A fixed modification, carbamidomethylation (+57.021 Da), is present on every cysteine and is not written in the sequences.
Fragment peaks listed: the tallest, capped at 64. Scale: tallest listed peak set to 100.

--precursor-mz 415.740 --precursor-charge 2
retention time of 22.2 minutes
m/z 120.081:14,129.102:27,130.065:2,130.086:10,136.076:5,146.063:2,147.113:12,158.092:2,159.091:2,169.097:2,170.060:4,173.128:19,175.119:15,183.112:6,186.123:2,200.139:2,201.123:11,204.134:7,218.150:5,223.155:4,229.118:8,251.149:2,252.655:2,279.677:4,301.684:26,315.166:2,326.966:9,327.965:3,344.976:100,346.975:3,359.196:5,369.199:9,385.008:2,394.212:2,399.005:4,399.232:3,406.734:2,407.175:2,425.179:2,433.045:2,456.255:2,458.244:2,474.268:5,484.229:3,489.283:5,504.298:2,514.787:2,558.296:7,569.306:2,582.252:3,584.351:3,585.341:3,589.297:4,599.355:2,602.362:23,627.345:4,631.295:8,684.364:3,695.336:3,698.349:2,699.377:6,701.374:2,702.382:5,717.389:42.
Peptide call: LDLREGK [0.98]
Modified residues: none | Chemical formula: C35H63N11O12 | Theoretical neutral mass: 829.4658 Da | Matched intensity: 42% | Bonds covered: 5 of 6 | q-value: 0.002 | From protein: Complement C3 (LOC127354389, A0A8C4HN87) | Organism: Dicentrarchus labrax
Peaks accounted for:
m/z 120.081:14 = ?,129.102:27 = y1-18,130.065:2 = ?,130.086:10 = y1-17,136.076:5 = ?,146.063:2 = ?,147.113:12 = y1,158.092:2 = ?,159.091:2 = ?,169.097:2 = ?,170.060:4 = ?,173.128:19 = ?,175.119:15 = ?,183.112:6 = ?,186.123:2 = y2-18,200.139:2 = ?,201.123:11 = a2,204.134:7 = y2,218.150:5 = ?,223.155:4 = ?,229.118:8 = b2,251.149:2 = ?,252.655:2 = ?,279.677:4 = ?,301.684:26 = y5^2,315.166:2 = y3-18,326.966:9 = ?,327.965:3 = ?,344.976:100 = ?,346.975:3 = ?,359.196:5 = y6^2,369.199:9 = ?,385.008:2 = ?,394.212:2 = ?,399.005:4 = ?,399.232:3 = int LRE,406.734:2 = precursor-18^2,407.175:2 = ?,425.179:2 = ?,433.045:2 = ?,456.255:2 = int LREG,458.244:2 = ?,474.268:5 = ?,484.229:3 = ?,489.283:5 = y4,504.298:2 = ?,514.787:2 = ?,558.296:7 = ?,569.306:2 = ?,582.252:3 = ?,584.351:3 = y5-18,585.341:3 = y5-17,589.297:4 = ?,599.355:2 = a5,602.362:23 = y5,627.345:4 = b5,631.295:8 = ?,684.364:3 = b6,695.336:3 = ?,698.349:2 = ?,699.377:6 = y6-18,701.374:2 = ?,702.382:5 = ?,717.389:42 = y6.

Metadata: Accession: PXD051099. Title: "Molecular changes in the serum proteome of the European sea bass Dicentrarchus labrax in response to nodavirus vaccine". Source organism: Dicentrarchus labrax. Recorded for this sample: material: blood serum. Proteolysis was carried out with trypsin. What were the spectra measured on? Orbitrap Exploris 480.